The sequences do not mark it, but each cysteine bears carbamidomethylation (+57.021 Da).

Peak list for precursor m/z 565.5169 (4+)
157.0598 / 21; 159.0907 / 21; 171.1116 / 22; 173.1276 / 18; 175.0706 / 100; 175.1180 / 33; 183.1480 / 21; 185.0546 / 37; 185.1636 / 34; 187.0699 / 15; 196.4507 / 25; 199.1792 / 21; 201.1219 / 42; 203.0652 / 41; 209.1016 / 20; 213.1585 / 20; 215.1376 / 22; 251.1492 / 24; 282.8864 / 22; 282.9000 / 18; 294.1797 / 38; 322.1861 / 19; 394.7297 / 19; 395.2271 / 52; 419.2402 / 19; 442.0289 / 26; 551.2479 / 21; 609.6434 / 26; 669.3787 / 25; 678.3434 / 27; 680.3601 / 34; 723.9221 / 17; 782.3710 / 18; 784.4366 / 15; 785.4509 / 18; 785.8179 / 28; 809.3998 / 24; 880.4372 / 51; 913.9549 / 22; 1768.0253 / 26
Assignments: 294.1797 = y2 +FK, 395.2271 = y3 +T, 680.3601 = y6 +GEV, 809.3998 = y7 +E, 880.4372 = y8 +A, 913.9549 = y16++, 609.6434 = y16+++, 203.0652 = b2 +DS, 551.2479 = b10++, 185.0546 = b2-H2O, 175.0706 = a2, 173.1276 = int. VT-CO, 187.0699 = int. EG, 201.1219 = int. VT, 209.1016 = int. AH, 251.1492 = int. HI, 322.1861 = int. LAH, 419.2402 = int. PLAH, 669.3787 = int. PLAHIH
Ranking:
1. DSDDPLAHIHFMAEGEVTFK: 0.90
Modifications: none | Calculated mass: 2258.0314 Da | Cleavages seen: 8 of 19

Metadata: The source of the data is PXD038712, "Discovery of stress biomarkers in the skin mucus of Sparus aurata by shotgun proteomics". The sample was sourced from Sparus aurata. Recorded for this sample: material: skin mucus; treatment: hypoxia. Protease used: trypsin. Instrument | Q Exactive.